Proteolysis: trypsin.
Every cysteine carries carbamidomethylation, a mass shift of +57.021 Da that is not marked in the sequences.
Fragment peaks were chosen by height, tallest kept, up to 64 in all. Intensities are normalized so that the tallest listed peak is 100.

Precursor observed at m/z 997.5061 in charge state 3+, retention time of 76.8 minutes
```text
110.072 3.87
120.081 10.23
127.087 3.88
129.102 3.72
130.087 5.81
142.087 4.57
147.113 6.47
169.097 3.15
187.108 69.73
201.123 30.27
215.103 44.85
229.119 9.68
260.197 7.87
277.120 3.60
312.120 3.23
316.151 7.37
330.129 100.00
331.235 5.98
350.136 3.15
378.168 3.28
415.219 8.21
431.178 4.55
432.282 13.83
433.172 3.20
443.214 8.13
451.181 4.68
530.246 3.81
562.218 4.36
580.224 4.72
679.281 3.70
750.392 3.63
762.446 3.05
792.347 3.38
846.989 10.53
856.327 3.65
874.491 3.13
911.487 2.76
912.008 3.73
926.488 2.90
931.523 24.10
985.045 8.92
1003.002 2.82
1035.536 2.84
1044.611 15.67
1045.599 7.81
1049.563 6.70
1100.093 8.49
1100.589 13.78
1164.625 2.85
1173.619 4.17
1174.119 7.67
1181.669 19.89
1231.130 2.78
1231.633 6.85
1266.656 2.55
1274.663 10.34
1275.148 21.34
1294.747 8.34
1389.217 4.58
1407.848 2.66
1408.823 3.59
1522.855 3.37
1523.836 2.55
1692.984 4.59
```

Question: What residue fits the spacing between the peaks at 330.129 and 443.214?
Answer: Delta = 113.085; match: leucine or isoleucine (L/I) (residue mass 113.084).

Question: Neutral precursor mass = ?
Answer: 2989.496 Da. Working: subtract the proton mass 1.00728 from the m/z, then multiply by 3.

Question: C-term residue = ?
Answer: Lysine [K].

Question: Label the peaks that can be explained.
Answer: y1 147.113 | y2 260.197 | y3 331.235 | y4 432.282 | y8 874.491 | y9 931.523 | y10 1044.611 | y11 1181.669 | y12 1294.747 | y13 1407.848 | y14 1522.855 | y16 1692.984 | y16^2 846.989 | y18^2 985.045 | y19^2 1049.563 | y20^2 1100.093 | y21^2 1173.619 | y22^2 1231.130 | y23^2 1274.663 | b2 215.103 | b3 330.129 | b4 443.214 | b5 530.246 | b7 792.347 | y1-H2O 129.102 | y1-NH3 130.087 | y11-NH3 1164.625 | b3-H2O 312.120 | a2 187.108 | a4 415.219 | int IS 201.123 | int DI 229.119 | int EF 277.120 | int DIS 316.151 | int SDF 350.136 | int FTE 378.168 | int DISD 431.178 | int SDFT 451.181 | Imm-H 110.072 | Imm-F 120.081 | y20^2 13C 1100.589 | y21^2 13C 1174.119 | y22^2 13C 1231.633

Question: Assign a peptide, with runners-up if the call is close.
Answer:
1) DVDISDFTEFEGLDLLHLGSNQITAIK, secure

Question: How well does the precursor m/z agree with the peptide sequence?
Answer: The expected m/z is 997.5046, making the error +1.5 ppm.

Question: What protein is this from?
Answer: SLIT and NTRK-like family, member 4 (Slitrk4, A0A8I6AET5, Rattus norvegicus), residues 391 to 417.